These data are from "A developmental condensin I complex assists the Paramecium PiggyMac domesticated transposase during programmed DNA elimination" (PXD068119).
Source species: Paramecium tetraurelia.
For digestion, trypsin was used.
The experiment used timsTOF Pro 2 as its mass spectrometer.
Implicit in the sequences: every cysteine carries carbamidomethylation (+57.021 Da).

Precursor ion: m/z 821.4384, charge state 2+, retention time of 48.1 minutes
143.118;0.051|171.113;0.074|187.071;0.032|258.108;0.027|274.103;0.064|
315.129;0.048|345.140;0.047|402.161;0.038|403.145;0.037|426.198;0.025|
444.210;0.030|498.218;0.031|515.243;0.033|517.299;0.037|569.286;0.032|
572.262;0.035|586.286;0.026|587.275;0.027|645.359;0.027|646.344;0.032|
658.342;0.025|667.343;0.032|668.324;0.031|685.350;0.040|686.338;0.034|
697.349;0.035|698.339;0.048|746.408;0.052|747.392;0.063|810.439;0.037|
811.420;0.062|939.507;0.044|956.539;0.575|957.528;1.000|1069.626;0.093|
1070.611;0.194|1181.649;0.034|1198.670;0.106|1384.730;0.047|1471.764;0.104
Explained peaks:
ion	m/z
a2	143.118
b2	171.113
int(GE)	187.071
int(EQ)	258.108
int(SGE)	274.103
int(GEQ)	315.129
int(ASGE)	345.140
int(SGEQ)	402.161
b5-H2O	426.198
b5	444.210
y4	517.299
b6	572.262
y5	646.344
b7-H2O	667.343
b7-NH3	668.324
b7	685.350
int(PLTQ[Deamidated]EQ)	698.339
y6	747.392
y8-H2O	939.507
y8	957.528
y9	1070.611
y10-NH3	1181.649
y10	1198.670
y12	1384.730
y13	1471.764
Rank 1: VASGEQLPLTQ[Deamidated]EQIK
Reliability: 90%
Formula: C71H120N18O26
Calculated mass: 1640.8621 Da
Explained intensity: 67%
Bond coverage: 8 of 14
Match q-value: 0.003